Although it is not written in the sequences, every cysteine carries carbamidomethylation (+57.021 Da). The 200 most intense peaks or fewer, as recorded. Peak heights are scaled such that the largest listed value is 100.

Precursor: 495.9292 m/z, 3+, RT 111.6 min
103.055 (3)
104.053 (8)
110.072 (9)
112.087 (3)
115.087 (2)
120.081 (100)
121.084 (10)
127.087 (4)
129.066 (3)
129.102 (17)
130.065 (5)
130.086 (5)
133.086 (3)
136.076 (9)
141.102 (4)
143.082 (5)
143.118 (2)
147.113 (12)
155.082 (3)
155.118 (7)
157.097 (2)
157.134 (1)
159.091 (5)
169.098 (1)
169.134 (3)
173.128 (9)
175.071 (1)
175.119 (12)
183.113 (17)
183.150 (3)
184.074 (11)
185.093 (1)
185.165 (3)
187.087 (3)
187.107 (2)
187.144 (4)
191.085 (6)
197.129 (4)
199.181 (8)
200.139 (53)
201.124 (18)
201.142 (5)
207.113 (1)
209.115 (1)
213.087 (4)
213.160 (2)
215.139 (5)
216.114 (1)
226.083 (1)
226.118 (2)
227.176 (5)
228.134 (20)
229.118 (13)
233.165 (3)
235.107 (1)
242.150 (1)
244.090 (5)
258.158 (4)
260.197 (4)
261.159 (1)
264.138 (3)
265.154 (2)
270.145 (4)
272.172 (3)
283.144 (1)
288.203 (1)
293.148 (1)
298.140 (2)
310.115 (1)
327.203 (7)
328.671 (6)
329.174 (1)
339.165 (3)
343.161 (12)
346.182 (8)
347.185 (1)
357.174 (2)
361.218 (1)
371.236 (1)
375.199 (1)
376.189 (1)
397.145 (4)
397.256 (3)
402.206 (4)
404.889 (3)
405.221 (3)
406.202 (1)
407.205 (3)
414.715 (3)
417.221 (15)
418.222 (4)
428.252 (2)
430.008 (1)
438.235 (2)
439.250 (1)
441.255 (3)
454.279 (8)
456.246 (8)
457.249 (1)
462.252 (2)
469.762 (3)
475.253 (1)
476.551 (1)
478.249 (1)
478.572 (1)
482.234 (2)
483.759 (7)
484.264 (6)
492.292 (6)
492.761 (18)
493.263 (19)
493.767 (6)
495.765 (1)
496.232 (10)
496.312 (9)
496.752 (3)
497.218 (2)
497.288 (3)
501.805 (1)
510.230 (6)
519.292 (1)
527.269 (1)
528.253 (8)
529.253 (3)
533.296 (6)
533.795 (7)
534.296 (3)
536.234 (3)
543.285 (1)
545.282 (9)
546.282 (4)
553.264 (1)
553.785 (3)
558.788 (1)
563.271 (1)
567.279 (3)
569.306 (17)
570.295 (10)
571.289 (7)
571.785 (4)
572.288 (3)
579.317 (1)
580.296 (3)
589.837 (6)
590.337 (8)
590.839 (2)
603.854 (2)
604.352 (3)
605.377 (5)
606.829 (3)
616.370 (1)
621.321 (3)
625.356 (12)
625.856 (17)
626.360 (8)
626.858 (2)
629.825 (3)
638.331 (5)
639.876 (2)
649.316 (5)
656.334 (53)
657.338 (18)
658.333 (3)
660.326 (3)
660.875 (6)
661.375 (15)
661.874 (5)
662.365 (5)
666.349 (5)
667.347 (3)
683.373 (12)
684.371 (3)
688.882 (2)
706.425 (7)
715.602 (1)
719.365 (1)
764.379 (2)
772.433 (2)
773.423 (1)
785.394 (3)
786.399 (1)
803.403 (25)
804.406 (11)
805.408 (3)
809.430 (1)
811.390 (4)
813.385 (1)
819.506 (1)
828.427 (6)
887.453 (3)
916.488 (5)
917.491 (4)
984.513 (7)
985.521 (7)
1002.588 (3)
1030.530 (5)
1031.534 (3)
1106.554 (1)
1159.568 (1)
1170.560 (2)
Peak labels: 110.07 = immonium H | 120.08 = immonium F | 121.08 = immonium F isotope | 129.10 = y1-18 | 130.09 = y1-17 | 147.11 = y1 | 185.17 = LV-28 internal | 200.14 = a2 | 201.12 = VE-28 internal | 201.14 = a2 isotope | 207.11 = FS-28 internal | 213.16 = LV internal | 228.13 = b2 | 229.12 = VE internal | 233.17 = LF-28 internal | 235.11 = FS internal | 260.20 = y2 | 261.16 = LF internal | 310.12 = N[Deamidated]GH internal | 327.20 = b3 | 328.67 = y6^2 | 329.17 = y6^2 isotope | 339.17 = ENL-18 internal | 343.16 = VEN internal | 357.17 = ENL internal | 397.15 = SN[Deamidated]GH internal | 397.26 = y3 | 402.21 = y7^2 | 428.25 = a4 | 438.24 = b4-18 | 454.28 = y4 | 456.25 = b4 | 457.25 = b4 isotope | 553.26 = b5-17 | 569.31 = y5 | 571.29 = y10-18^2 | 571.79 = y10-18^2 isotope | 572.29 = y10-18^2 2nd isotope | 580.30 = y10^2 | 629.83 = y11^2 | 638.33 = y6-18 | 656.33 = y6 | 657.34 = y6 isotope | 666.35 = b6-17 | 667.35 = b6-17 isotope | 683.37 = b6 | 684.37 = b6 isotope | 785.39 = y7-18 | 786.40 = y7-18 isotope | 803.40 = y7 | 804.41 = y7 isotope | 805.41 = y7 2nd isotope | 916.49 = y8 | 917.49 = y8 isotope | 1030.53 = y9 | 1031.53 = y9 isotope | 1159.57 = y10
Proposed peptides:
1. NLVENLFSN[Deamidated]GHIK (0.99)
Formula: C66H104N18O21 | Monoisotopic mass: 1484.7623 Da | Error: +2.3 ppm | Bond coverage: 11 of 12 | Source protein: Activating signal cointegrator 1 complex subunit 3 (ASCC3, Q8N3C0) | Residues whose order the peaks leave open: N1-L2

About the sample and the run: The sample analysed here came from Homo sapiens. Recorded for this sample: material: glioblastoma cell line cells. Fragmentation was carried out by HCD.